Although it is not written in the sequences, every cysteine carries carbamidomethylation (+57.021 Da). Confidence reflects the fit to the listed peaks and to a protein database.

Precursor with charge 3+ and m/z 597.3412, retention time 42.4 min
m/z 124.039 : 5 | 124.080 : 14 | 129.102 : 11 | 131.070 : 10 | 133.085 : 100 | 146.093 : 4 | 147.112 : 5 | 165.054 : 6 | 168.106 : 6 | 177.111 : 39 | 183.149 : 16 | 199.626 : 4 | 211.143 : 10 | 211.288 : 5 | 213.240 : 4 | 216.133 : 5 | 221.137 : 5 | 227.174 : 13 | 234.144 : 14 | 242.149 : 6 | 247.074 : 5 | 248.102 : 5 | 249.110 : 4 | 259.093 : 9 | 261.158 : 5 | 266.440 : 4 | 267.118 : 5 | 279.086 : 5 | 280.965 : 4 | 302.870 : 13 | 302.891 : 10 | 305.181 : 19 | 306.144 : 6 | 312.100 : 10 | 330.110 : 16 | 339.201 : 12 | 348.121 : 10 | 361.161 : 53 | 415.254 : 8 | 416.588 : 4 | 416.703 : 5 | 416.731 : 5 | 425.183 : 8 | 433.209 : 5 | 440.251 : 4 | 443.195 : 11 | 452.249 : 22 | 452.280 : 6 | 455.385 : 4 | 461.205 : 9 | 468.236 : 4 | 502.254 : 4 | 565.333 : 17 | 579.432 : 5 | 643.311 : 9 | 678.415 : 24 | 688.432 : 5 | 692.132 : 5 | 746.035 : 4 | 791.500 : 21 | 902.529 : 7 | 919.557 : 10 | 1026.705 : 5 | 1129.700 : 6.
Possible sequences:
  [Acetyl]-GM[Oxidation]TLVTPLQLLLFASK, strong, 85%
Mods: acetylation on the N-terminus and oxidation on M2
Chemical formula: C83H140N18O23S
Calculated monoisotopic mass: 1789.0059 Da
Precursor error: -2.3 ppm
Intensity explained: 37%
Bonds covered: 12 of 15
Measured neutral mass: 1789.002 Da
Order not fixed by the main ion series: G1-M2, V5-T6, P7-L8
Peak labels: 678.42 [y6], 452.25 [y4], 791.50 [y7], 305.18 [y3], 565.33 [y5], 330.11 [b3-18], 234.14 [y2], 339.20 [internal-PLQ], 443.20 [b4-18], 129.10 [y1-18], 348.12 [b3], 919.56 [y8], 643.31 [b6-18], 461.21 [b4], 415.25 [internal-TLVT], 902.53 [y8-17], 1129.70 [y10], 306.14 [internal-FAS], 216.13 [y2-18], 147.11 [y1], 433.21 [a4], 247.07 [b2], 440.25 [internal-TPLQ]

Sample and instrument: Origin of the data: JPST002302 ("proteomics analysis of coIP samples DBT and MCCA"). The biological source of the sample is Mus musculus. Experimental condition: genotype: wild type; treatment: anti-MCCA antibody pull-down. Digestion protease: trypsin. Fragmentation by HCD; spectra measured on Q Exactive.